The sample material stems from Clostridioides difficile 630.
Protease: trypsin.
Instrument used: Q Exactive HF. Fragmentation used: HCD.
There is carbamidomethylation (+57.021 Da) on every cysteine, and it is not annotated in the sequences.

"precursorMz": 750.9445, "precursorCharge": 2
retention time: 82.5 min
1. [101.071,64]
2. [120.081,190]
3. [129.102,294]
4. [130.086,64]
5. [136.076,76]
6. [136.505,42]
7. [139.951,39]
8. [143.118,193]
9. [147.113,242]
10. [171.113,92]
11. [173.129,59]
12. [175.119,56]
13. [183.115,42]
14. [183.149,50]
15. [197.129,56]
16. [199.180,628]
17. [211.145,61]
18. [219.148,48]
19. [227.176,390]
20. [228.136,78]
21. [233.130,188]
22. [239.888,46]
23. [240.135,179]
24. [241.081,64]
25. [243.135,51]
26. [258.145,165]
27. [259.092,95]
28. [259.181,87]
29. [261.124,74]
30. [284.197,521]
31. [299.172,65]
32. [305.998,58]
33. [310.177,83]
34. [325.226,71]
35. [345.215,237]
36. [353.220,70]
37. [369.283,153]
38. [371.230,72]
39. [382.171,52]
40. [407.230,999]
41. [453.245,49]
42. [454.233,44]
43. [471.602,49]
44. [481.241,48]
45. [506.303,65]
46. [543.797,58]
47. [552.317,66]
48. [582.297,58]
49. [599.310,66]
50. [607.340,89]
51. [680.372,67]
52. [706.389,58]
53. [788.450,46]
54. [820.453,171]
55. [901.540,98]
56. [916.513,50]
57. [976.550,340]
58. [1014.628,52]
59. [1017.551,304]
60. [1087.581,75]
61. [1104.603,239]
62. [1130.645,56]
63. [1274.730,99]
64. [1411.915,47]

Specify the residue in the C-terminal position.
The residue is lysine (K).

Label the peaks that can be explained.
101.071 imm. Q | 129.102 y1-H2O | 130.086 y1-NH3 | 136.076 imm. Y | 143.118 int LG-CO | 147.113 y1 | 171.113 int LG | 197.129 int VP | 199.180 a2 | 227.176 b2 | 233.130 int PY-CO | 261.124 int PY | 284.197 b3 | 299.172 int GIQ | 310.177 y2 | 407.230 y3 | 506.303 y4 | 543.797 y10-H2O++ | 607.340 y5 | 820.453 y7 | 976.550 y9 | 1087.581 y10-NH3 | 1104.603 y10 | 1274.730 y12

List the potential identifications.
1) LLGIQGVNVTVPYK (almost certain, 99%)

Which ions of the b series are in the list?
b2 and b3.

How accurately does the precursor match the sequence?
Since the calculated m/z is 750.9429, the error works out to +2.2 ppm.

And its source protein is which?
Shikimate dehydrogenase (NADP(+)) (aroE1, Q187E7), residues 52 to 65.